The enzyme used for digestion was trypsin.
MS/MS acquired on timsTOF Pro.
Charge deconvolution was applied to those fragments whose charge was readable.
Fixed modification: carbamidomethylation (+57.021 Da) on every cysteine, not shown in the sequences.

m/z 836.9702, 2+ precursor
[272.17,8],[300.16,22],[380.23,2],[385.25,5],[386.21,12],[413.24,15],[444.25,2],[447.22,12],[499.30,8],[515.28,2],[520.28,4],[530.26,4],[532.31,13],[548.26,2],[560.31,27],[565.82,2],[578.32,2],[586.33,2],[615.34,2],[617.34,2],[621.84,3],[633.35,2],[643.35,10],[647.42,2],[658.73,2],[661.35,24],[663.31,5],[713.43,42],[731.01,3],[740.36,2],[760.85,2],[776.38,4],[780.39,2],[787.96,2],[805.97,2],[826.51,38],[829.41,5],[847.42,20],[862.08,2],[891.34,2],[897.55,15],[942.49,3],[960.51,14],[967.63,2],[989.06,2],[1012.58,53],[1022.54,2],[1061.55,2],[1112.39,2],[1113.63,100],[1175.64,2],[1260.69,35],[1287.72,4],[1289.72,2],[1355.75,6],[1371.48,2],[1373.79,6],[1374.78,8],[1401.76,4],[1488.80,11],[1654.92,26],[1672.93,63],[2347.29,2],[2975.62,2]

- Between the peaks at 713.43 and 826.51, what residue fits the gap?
  Measured gap 113.08 versus residue mass 113.08: a match to leucine or isoleucine (L/I).

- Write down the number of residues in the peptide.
  Residues: 14.

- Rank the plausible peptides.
  - AIDLFTDAIK[hydroxyisobutyryl]LNPR (strong)

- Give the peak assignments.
  y9 (1113.63), precursor (1672.93), y8 (1012.58), y5 (713.43), y6 (826.51), y10 (1260.69), b5 (560.31), b6 (661.35), b3 (300.16), b8 (847.42), b4 (413.24), y7 (897.55), b9 (960.51), a5 (532.31), y3 (386.21), y12 (1488.80), b6-H2O (643.35), y11 isotope (1374.78), y4 (499.30), y2 (272.17), y11 (1373.79), y11-H2O (1355.75), a4 (385.25), b8-H2O (829.41), b12 (1401.76), b11 (1287.72), b7 (776.38), y10-H2O++ (621.84), b9-H2O (942.49)

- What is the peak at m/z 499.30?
  What appears at m/z 499.30 is y4, namely the last 4 residues (LNPR), charge 1+.

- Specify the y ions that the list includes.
  y2, y3, y4, y5, y6, y7, y8, y9, y10, y11 and y12.